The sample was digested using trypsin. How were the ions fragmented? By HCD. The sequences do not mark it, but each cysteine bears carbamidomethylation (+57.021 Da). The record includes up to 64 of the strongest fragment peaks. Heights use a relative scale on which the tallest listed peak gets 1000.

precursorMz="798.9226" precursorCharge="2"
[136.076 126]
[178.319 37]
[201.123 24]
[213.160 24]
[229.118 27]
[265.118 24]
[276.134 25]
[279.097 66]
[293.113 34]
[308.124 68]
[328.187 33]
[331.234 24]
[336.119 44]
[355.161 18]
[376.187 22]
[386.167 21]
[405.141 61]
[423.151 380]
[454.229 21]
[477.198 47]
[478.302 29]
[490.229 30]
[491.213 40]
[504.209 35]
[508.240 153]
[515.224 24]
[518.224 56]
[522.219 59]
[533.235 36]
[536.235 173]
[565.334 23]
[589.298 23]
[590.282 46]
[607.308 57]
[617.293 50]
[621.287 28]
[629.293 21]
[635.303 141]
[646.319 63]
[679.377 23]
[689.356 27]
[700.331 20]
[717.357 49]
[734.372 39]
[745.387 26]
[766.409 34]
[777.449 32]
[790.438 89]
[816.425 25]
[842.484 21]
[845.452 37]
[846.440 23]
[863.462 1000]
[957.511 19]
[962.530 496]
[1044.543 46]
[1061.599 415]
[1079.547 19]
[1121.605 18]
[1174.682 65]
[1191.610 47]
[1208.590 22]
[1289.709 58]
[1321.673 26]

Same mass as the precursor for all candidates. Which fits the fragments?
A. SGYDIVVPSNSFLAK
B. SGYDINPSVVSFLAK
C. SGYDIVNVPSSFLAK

Option A. Matching b and y ions: 15 for A, 9 for B and 11 for C.

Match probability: 90%
Peak identities:
y3	331.234
y4	478.302
y5	565.334
y6	679.377
y7	766.409
y8	863.462
y9	962.530
y10	1061.599
y11	1174.682
y12	1289.709
b3	308.124
b4	423.151
b5	536.235
b6	635.303
b7	734.372
y2-NH3	201.123
y8-H2O	845.452
y8-NH3	846.440
b4-H2O	405.141
b5-H2O	518.224
b6-H2O	617.293
a5	508.240
a6	607.308
IV internal	213.160
DI internal	229.118
YD internal	279.097
DIV internal	328.187
GYD internal	336.119
PSNS internal	386.167
PSNSF internal	533.235
PSNSFL internal	646.319
Imm-Y	136.076